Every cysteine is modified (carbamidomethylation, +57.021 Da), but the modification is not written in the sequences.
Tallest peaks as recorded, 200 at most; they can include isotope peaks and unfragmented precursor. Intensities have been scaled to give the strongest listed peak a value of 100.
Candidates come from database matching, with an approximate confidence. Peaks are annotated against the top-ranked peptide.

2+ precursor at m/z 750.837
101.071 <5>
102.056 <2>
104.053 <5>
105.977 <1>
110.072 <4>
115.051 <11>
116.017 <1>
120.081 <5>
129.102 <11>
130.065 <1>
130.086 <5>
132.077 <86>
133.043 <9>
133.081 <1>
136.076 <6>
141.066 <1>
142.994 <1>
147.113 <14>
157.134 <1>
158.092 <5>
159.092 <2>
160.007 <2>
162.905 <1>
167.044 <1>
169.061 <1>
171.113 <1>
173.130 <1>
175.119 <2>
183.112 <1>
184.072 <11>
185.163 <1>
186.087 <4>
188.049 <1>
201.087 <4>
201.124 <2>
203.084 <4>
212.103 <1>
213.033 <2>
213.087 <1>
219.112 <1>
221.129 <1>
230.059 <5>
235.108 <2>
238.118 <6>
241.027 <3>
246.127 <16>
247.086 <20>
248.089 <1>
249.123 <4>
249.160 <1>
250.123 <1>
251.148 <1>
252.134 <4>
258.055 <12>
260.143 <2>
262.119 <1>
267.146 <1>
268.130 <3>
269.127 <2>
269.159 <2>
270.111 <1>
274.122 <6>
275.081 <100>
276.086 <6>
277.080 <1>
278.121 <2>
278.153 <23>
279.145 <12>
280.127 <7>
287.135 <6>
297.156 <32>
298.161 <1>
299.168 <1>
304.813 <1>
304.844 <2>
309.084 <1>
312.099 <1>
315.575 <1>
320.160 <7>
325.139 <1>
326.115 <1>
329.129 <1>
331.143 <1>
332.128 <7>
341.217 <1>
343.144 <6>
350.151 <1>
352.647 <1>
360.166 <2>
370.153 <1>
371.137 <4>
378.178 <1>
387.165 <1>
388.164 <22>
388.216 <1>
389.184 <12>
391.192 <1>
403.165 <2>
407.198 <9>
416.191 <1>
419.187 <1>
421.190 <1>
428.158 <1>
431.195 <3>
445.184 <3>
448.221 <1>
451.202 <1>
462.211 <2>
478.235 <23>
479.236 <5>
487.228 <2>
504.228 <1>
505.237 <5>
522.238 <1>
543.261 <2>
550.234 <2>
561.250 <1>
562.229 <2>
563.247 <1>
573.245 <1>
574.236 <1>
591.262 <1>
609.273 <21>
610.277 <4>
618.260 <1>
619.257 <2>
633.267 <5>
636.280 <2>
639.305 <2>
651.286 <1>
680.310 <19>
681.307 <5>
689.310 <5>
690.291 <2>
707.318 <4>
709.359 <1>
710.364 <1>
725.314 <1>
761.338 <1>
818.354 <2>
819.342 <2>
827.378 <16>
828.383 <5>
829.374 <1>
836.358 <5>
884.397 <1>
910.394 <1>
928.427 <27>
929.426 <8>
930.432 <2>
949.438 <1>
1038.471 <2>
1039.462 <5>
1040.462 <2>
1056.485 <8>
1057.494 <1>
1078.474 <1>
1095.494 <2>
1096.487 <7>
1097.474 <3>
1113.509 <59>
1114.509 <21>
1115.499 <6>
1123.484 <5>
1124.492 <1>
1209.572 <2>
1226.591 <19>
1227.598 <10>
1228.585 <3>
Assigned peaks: 147.113 is y1+, 278.153 is y2+, 407.198 is y3+, 478.235 is y4+, 609.273 is y5+, 680.310 is y6+, 827.378 is y7+, 928.427 is y8+, 1056.485 is y9+, 1113.509 is y10+, 1226.591 is y11+, 275.081 is b2+, 388.164 is b3+, 445.184 is b4+, 573.245 is b5+, 129.102 is y1-H2O+, 130.086 is y1-NH3+, 260.143 is y2-H2O+, 389.184 is y3-H2O+, 591.262 is y5-H2O+, 1038.471 is y9-H2O+, 1039.462 is y9-NH3+, 1095.494 is y10-H2O+, 1096.487 is y10-NH3+, 1209.572 is y11-NH3+, 258.055 is b2-NH3+, 370.153 is b3-H2O+, 371.137 is b3-NH3+, 428.158 is b4-NH3+, 247.086 is a2+, 360.166 is a3+, 158.092 is int. GQ-CO, 171.113 is int. IG, 186.087 is int. GQ, 201.087 is int. AE, 203.084 is int. AM, 219.112 is int. FA, 221.129 is int. TF-CO, 246.127 is int. CI-CO, 249.123 is int. TF, 274.122 is int. CI, 287.135 is int. GQT, 320.160 is int. TFA, 331.143 is int. CIG, 332.128 is int. MAE, 350.151 is int. FAM, 403.165 is int. AMAE, 421.190 is int. FAMA, 448.221 is int. QTFA, 451.202 is int. TFAM, 101.071 is Q immonium, 102.056 is E immonium, 104.053 is M immonium, 120.081 is F immonium, 133.043 is C(cam) immonium, 248.089 is a2+ iso1, 250.123 is int. TF iso1, 276.086 is b2+ iso1, 479.236 is y4+ iso1, 610.277 is y5+ iso1, 828.383 is y7+ iso1, 929.426 is y8+ iso1, 930.432 is y8+ iso2, 1040.462 is y9-NH3+ iso1, 1057.494 is y9+ iso1, 1114.509 is y10+ iso1, 1227.598 is y11+ iso1
Candidate: NCIGQTFAMAEMK [0.99]
Molecular formula: C62H101N17O20S3 | Calculated monoisotopic mass: 1499.6571 Da | Cleavages seen: 11 of 12 | Taxon: Homo sapiens

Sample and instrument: Sampled organism(s): Homo sapiens. Conditions of this sample: material: liver tissue; method: LC-MS/MS, Q Exactive HF. Proteins were subjected to digestion with trypsin. The data were collected using HCD fragmentation.